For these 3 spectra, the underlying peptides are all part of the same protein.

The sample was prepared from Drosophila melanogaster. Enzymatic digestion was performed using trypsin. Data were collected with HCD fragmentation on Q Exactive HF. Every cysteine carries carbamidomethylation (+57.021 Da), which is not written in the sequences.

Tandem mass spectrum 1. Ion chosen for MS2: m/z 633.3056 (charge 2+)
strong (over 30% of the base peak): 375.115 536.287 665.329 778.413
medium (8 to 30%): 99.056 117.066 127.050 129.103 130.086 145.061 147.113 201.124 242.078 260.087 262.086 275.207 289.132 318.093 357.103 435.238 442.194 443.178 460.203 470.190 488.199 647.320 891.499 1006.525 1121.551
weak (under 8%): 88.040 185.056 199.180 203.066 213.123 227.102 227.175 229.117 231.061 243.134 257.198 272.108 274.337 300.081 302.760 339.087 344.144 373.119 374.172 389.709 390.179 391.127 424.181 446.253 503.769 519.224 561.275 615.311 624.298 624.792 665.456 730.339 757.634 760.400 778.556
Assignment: GSDDILETCKK - firm
What each peak is:
y6 778.41
b4 375.12
y5 665.33
y4 536.29
b3-H2O 242.08
a5 460.20
b2 145.06
b5 488.20
y7 891.50
y1-H2O 129.10
y3 435.24
internal CK 289.13
y5-H2O 647.32
internal SDD 318.09
a2 117.07
internal TC 262.09
y2 275.21
internal DI-CO 201.12
y8 1006.53
b3 260.09
b4-H2O 357.10
y1 147.11
y1-NH3 130.09
b2-H2O 127.05
b5-H2O 470.19
y9 1121.55
y6-H2O 760.40
internal DD 231.06
y9++ 561.28
internal LE 243.13
internal DI 229.12
internal TCK 390.18
precursor-H2O++ 624.30
internal SD 203.07
internal SD-H2O 185.06
internal DDI 344.14
y8++ 503.77
internal ETC-H2O 373.12
internal IL-CO 199.18
imm(D) 88.04
internal SDD-H2O 300.08
y7++ 446.25
y2-H2O 257.20
precursor-NH3++ 624.79
y6++ 389.71
internal ETCK 519.22
internal IL 227.18
internal ETC 391.13

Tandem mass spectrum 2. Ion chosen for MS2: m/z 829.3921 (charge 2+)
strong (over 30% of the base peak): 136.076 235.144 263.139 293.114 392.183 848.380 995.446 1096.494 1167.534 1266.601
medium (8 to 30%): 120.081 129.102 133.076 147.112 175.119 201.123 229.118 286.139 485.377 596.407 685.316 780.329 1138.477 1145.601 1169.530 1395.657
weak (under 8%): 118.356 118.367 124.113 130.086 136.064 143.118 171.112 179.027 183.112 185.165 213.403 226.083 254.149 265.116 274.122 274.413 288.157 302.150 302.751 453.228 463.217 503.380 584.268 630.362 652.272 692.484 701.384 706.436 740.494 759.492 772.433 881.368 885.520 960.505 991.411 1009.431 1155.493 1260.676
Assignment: VYEVATFYTMFMR - firm
What each peak is:
imm(Y) 136.08
a2 235.14
y9 1167.53
y8 1096.49
b2 263.14
b3 392.18
internal YE 293.11
y6 848.38
y10 1266.60
y7 995.45
internal EV-CO 201.12
imm(F) 120.08
y1 175.12
internal EV 229.12
y5 685.32
y4 584.27
internal VA-CO 143.12
internal YEVA 463.22
internal YT 265.12
y3 453.23
internal VA 171.11

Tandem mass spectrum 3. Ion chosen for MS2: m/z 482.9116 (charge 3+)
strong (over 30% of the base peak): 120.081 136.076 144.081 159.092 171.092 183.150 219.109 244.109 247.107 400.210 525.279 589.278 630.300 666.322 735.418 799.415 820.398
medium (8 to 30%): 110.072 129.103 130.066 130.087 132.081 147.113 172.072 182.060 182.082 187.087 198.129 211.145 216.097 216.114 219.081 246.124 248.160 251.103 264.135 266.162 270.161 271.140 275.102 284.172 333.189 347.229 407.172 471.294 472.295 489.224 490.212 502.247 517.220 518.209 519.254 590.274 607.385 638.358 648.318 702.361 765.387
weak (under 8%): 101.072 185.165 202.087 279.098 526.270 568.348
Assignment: QYGWLPISAM[Oxidation]HK - firm
What each peak is:
y5 589.28
y7++ 400.21
imm(Y) 136.08
y5-CH4SO 525.28
y7 799.42
imm(W) 159.09
b5-H2O 630.30
y7-CH4SO 735.42
b4-H2O 517.22
y2 284.17
y6 702.36
b4-NH3 518.21
a2 264.14
y1-H2O 129.10
imm(H) 110.07
y2-H2O 266.16
y1 147.11
b5 648.32
b2-NH3 275.10
y1-NH3 130.09
internal YGW 407.17
y4 502.25
a1 101.07

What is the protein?
GH08937p (ND-24, Q7JYN2).

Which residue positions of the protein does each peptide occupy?
QYGWLPISAMHK (109-120), VYEVATFYTMFMR (132-144), GSDDILETCKK (164-174).

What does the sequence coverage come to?
13% of the protein: 36 of 269 residues.